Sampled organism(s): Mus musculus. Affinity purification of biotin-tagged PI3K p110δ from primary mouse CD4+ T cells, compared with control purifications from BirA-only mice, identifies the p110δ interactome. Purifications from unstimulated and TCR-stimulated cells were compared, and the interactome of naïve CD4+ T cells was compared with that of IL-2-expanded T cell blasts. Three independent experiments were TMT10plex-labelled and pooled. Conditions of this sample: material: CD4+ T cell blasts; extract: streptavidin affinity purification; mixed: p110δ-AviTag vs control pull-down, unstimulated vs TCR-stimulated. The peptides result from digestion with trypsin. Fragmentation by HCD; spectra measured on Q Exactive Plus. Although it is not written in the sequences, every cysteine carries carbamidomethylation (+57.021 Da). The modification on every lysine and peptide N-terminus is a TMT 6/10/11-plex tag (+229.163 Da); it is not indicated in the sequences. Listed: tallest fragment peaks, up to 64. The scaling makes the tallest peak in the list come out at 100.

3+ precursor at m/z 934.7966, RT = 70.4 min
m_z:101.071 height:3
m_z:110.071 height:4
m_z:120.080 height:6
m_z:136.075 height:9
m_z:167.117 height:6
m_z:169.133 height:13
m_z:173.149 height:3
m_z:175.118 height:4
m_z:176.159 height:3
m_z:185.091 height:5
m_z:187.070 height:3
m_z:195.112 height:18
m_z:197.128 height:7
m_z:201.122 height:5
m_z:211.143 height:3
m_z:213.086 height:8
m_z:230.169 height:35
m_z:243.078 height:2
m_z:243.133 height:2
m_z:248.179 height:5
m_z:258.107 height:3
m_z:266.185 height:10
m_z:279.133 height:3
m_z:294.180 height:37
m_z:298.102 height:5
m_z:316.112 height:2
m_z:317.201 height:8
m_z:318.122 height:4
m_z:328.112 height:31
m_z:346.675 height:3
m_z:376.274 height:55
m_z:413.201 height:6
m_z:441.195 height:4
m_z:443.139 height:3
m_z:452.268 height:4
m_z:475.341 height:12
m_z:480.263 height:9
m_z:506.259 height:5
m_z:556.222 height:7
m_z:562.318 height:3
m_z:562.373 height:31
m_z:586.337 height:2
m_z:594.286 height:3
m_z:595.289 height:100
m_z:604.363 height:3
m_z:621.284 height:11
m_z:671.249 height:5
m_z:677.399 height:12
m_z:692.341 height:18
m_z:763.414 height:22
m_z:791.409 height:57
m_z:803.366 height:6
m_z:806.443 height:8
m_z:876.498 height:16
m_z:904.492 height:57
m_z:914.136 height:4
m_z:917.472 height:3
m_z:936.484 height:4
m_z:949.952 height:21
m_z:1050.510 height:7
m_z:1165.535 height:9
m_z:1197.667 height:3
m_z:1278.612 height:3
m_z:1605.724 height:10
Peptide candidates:
1. SYDPVLPPVPDDIDDEEDSVK	99%
PTMs: only the fixed ones | Precursor mass error: -7.9 ppm | Share of listed intensity explained: 87% | Cleavages seen: 15 of 20 | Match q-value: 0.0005 | Protein: MAGUK p55 subfamily member 7 (Mpp7, Q8BVD5) | Residues: 118-138
What each peak is:
b3 595.289
b5 791.409
b6 904.492
y1 376.274
int. PPV 294.180
intact tag 230.169
int. PDD 328.112
y3 562.373
a5 763.414
y15++ 949.952
b4 692.341
int. PP 195.112
a6 876.498
int. PV-CO 169.133
y4 677.399
y2 475.341
int. PPVPDD 621.284
y12 1605.724
y8 1165.535
b2 480.263
imm Y 136.075
b1 317.201
int. DP 213.086
y5 806.443
int. PDDID 556.222
y7 1050.510
int. PV 197.128
y12++ 803.366
int. PP-CO 167.117
int. PPVPD 506.259
int. DP-CO 185.091
int. PDDIDD 671.249
int. PDDI 441.195
a2 452.268
y9 1278.612
b9 1197.667
int. LP 211.143
y6-H2O 917.472